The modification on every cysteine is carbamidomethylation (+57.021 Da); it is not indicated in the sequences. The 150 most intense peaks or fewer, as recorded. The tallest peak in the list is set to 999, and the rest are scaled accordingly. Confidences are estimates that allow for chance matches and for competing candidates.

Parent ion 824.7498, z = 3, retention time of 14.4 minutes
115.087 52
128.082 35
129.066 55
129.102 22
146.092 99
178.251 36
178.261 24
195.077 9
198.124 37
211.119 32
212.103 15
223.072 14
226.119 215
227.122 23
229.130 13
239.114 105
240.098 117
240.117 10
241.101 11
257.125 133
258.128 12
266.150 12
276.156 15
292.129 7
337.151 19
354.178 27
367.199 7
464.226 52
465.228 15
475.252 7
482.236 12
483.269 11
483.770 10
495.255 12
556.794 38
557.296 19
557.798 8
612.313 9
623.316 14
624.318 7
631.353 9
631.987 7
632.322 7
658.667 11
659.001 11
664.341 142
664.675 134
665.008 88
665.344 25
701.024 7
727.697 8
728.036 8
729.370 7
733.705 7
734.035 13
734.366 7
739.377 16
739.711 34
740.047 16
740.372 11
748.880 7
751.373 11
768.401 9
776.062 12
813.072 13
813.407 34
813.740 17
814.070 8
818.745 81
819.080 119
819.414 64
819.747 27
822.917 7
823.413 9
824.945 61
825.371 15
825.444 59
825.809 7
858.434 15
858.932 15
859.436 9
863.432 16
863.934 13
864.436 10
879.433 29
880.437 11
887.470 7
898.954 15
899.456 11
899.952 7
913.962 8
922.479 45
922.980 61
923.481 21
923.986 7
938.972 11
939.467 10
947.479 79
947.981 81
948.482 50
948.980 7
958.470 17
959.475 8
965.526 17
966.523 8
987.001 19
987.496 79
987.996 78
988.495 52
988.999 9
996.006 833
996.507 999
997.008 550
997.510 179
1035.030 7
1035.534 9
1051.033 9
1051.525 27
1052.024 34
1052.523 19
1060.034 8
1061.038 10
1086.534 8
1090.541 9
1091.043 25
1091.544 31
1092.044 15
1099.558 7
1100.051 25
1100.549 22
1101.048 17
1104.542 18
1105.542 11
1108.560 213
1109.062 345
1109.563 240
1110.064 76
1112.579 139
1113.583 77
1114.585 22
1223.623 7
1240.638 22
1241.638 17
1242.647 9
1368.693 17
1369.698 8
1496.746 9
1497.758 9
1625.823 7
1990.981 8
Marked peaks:
- 276.156: y2
- 475.252: y5
- 631.353: y6
- 887.470: y8
- 1112.579: y10
- 556.794: y10(2+)
- 1240.638: y11
- 1368.693: y12
- 1496.746: y13
- 748.880: y13(2+)
- 863.432: y15(2+)
- 898.954: y16(2+)
- 947.479: y17(2+)
- 996.006: y18(2+)
- 1060.034: y19(2+)
- 1108.560: y20(2+)
- 739.377: y20(3+)
- 257.125: b2
- 354.178: b3
- 482.236: b4
- 1104.542: b10
- 1223.623: y11-NH3
- 612.313: y11-NH3(2+)
- 938.972: y17-NH3(2+)
- 987.001: y18-H2O(2+)
- 987.496: y18-NH3(2+)
- 1051.033: y19-H2O(2+)
- 1051.525: y19-NH3(2+)
- 1099.558: y20-H2O(2+)
- 1100.051: y20-NH3(2+)
- 239.114: b2-H2O
- 240.098: b2-NH3
- 337.151: b3-NH3
- 464.226: b4-H2O
- 729.370: b7-H2O
- 958.470: b9-H2O
- 1086.534: b10-H2O
- 229.130: a2
- 818.745: precursor-H2O(3+)
- 129.066: internal GA
- 198.124: internal QP-CO
- 226.119: internal QP
- 266.150: internal PPA
- 367.199: internal PPAT
- 495.255: internal PPATQ
- 623.316: internal PPATQQ
- 227.122: internal QP isotope
- 240.117: b2-H2O isotope
- 241.101: b2-NH3 isotope
- 258.128: b2 isotope
- 465.228: b4-H2O isotope
- 557.296: y10(2+) isotope
- 557.798: y10(2+) 2nd isotope
- 624.318: internal PPATQQ isotope
- 739.711: y20(3+) isotope
- 740.047: y20(3+) 2nd isotope
- 819.080: precursor-H2O(3+) isotope
- 819.414: precursor-H2O(3+) 2nd isotope
- 819.747: precursor-H2O(3+) 3rd isotope
- 863.934: y15(2+) isotope
- 864.436: y15(2+) 2nd isotope
- 899.456: y16(2+) isotope
- 899.952: y16(2+) 2nd isotope
- 939.467: y17-NH3(2+) isotope
- 947.981: y17(2+) isotope
- 948.482: y17(2+) 2nd isotope
- 948.980: y17(2+) 3rd isotope
- 959.475: b9-H2O isotope
- 987.996: y18-NH3(2+) isotope
- 988.495: y18-NH3(2+) 2nd isotope
- 988.999: y18-NH3(2+) 3rd isotope
- 996.507: y18(2+) isotope
- 997.008: y18(2+) 2nd isotope
- 997.510: y18(2+) 3rd isotope
- 1052.024: y19-NH3(2+) isotope
- 1052.523: y19-NH3(2+) 2nd isotope
- 1100.549: y20-NH3(2+) isotope
- 1101.048: y20-NH3(2+) 2nd isotope
- 1105.542: b10 isotope
- 1109.062: y20(2+) isotope
- 1109.563: y20(2+) 2nd isotope
- 1110.064: y20(2+) 3rd isotope
- 1113.583: y10 isotope
- 1114.585: y10 2nd isotope
- 1241.638: y11 isotope
- 1242.647: y11 2nd isotope
- 1369.698: y12 isotope
- 1497.758: y13 isotope
Proposed peptide: QQPQPPATQQQQPQQQRGAAKE
Conf.: 0.99
Also possible: -
Mods: none
Theoretical neutral mass: 2471.2265 Da
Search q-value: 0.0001
Protein: Heterogeneous nuclear ribonucleoprotein U (HNRNPU, Q00839)
Position in protein: 161-182
Observed mass: 2471.228 Da

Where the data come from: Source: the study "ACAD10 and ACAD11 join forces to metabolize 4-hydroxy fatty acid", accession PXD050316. This sample is of Homo sapiens origin. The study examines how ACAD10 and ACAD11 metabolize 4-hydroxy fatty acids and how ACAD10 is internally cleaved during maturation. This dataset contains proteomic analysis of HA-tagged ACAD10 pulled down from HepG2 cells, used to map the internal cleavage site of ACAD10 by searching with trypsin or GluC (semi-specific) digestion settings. Digestion of the proteins employed Glu-C. Acquired on Orbitrap Fusion Lumos with HCD.